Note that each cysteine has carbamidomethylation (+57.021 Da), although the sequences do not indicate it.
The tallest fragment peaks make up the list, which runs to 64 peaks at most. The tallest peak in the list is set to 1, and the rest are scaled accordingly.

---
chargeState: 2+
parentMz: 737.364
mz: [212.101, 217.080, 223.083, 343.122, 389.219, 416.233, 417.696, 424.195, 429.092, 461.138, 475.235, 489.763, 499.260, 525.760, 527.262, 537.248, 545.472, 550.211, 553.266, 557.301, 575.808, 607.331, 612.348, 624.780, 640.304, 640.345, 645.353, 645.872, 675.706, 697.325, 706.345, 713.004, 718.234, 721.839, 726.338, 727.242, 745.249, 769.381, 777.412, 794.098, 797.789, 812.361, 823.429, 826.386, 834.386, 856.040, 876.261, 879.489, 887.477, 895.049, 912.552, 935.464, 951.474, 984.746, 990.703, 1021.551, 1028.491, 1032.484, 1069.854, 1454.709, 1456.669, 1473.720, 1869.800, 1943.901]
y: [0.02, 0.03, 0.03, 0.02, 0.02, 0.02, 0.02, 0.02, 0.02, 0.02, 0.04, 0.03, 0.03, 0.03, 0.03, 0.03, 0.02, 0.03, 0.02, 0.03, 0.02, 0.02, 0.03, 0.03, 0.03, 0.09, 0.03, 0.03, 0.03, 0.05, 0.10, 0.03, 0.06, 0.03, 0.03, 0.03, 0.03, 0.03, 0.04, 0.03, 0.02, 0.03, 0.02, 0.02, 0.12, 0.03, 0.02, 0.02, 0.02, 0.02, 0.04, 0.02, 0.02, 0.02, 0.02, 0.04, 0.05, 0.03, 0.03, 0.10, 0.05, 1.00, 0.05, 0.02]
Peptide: LEFHLHGGTSYGR, highly likely
Molecular formula: C66H96N20O19; Theoretical neutral mass: 1472.7161 Da
Labelled peaks:
417.696	y8++
527.262	b4
612.348	a5
640.304	y6
640.345	b5
697.325	y7
834.386	y8
1473.720	prec

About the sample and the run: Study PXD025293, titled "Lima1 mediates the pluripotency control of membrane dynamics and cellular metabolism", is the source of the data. The sample was taken from Mus musculus. Conditions of this sample: treatment: proximity-dependent biotinylation of Lima1 interactors; extract: anti-biotin antibody enrichment of biotinylated peptides. Proteins were subjected to digestion with trypsin. Run on timsTOF Pro. Charge deconvolution was applied to those fragments whose charge was readable.